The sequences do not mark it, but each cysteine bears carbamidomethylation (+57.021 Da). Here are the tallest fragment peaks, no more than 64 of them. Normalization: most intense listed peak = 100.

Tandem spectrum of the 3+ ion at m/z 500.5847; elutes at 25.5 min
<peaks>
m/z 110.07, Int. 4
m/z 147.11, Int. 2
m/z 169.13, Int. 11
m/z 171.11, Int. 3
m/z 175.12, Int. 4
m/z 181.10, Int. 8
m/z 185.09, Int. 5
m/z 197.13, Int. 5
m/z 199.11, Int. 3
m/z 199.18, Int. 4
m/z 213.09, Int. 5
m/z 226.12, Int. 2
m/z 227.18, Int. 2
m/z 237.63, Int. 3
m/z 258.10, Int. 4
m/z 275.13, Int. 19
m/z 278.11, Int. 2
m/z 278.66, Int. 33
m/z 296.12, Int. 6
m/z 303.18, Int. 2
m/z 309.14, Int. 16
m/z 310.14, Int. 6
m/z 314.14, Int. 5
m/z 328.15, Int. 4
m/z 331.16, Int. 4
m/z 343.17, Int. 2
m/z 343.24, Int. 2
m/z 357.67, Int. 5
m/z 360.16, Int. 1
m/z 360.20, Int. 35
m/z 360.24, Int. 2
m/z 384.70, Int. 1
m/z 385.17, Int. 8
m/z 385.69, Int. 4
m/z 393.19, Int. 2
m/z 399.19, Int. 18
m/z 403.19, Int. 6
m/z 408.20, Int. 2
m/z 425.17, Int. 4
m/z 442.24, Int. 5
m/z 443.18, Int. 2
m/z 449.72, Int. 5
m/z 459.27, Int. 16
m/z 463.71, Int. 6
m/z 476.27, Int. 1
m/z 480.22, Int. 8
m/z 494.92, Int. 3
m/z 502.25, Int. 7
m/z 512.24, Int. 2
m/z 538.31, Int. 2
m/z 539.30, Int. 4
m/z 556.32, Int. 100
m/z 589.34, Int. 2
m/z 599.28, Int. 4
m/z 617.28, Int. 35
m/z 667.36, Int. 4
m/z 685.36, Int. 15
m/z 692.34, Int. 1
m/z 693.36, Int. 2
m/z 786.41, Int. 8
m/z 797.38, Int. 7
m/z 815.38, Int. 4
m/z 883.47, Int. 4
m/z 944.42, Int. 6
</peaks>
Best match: HHQVDPTEPVGGAR [0.99]
Calculated mass: 1498.7277 Da
Protein's organism: Homo sapiens
Ion assignments:
- 110.07: immonium H
- 169.13: internal PV-CO
- 171.11: internal PT-CO
- 175.12: y1
- 181.10: internal PT-H2O
- 185.09: internal DP-CO
- 197.13: internal PV
- 199.11: internal PT
- 213.09: internal DP
- 275.13: b2
- 278.66: y6++
- 296.12: internal DPT-H2O
- 303.18: y3
- 309.14: b5++
- 310.14: internal PTE-H2O
- 314.14: internal DPT
- 328.15: internal PTE
- 343.17: y4-NH3
- 357.67: b6++
- 360.20: y4
- 384.70: y8-H2O++
- 385.17: b3-H2O
- 399.19: b7-H2O++
- 403.19: b3
- 408.20: b7++
- 442.24: y9++
- 443.18: internal DPTE
- 459.27: y5
- 463.71: b8-H2O++
- 480.22: internal HQVD
- 502.25: b4
- 512.24: b9-H2O++
- 539.30: y6-NH3
- 556.32: y6
- 617.28: b5
- 667.36: y7-H2O
- 685.36: y7
- 786.41: y8
- 797.38: b7-H2O
- 815.38: b7
- 883.47: y9
- 944.42: b8

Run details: The sample originates from Homo sapiens. Fragmentation by HCD.